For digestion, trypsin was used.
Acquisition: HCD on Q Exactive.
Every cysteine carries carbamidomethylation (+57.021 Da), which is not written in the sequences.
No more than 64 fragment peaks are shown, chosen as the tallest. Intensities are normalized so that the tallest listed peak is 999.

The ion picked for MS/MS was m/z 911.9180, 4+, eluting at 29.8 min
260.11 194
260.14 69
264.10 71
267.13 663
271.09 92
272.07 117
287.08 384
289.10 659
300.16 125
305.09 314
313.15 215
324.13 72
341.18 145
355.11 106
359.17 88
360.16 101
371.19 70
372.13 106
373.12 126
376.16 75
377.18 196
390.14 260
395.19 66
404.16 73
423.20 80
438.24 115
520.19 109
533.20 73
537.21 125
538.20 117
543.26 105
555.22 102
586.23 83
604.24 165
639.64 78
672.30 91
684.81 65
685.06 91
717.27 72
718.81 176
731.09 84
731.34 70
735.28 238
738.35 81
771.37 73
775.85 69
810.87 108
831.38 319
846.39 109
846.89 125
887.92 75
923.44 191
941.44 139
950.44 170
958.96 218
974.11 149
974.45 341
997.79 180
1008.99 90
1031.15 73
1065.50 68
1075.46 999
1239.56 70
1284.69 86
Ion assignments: 267.13 [y2+] | 395.19 [y3+] | 555.22 [y4+] | 305.09 [b3+] | 404.16 [b4+] | 533.20 [b5+] | 604.24 [b6+] | 735.28 [b7+] | 1075.46 [b10+] | 950.44 [b26+++] | 974.11 [b27+++] | 997.79 [b28+++] | 377.18 [y3-H2O+] | 537.21 [y4-H2O+] | 538.20 [y4-NH3+] | 287.08 [b3-H2O+] | 586.23 [b6-H2O+] | 717.27 [b7-H2O+] | 376.16 [a4+] | 260.11 [internal CV] | 260.14 [internal MK] | 289.10 [internal CQ] | 300.16 [internal VEA] | 324.13 [internal HAD] | 341.18 [internal KPD] | 371.19 [internal ADIA] | 372.13 [internal CQT-H2O] | 390.14 [internal CQT] | 423.20 [internal DVHA] | 438.24 [internal KPDP] | 974.45 [b27+++ iso1]
Best match: GSCVEAMKPDPKPDGLSEHYDVHADIAAVCQTF
ID confidence: 90%
Monoisotopic mass: 3643.6382 Da
Precursor mass error: +1.3 ppm
Matched intensity: 64%
Order taken from the database: G1-C3, K8-D10, P11-I26, T32-F33